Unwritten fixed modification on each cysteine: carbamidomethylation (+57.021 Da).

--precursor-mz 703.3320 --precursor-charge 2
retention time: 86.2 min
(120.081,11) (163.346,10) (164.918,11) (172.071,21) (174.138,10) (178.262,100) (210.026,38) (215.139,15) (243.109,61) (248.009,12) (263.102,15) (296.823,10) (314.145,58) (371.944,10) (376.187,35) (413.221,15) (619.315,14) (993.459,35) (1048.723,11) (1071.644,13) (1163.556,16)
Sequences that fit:
  [Carbamyl]-GAAAVFNMSYFGK	40%
  other	60%
Neutral mass: 1404.649 Da
Annotated peaks: 243.11 b3; 314.15 b4; 993.46 y8; 172.07 b2; 1163.56 y10; 413.22 b5; 120.08 F immonium

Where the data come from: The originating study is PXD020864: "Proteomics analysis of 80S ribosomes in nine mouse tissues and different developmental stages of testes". Sampled organism(s): Mus musculus. Experimental condition: material: kidney; time: adult; extract: 80S ribosome (monosome) proteins. Proteolytic enzyme: trypsin. Instrument = Orbitrap Fusion Lumos; fragmentation = HCD.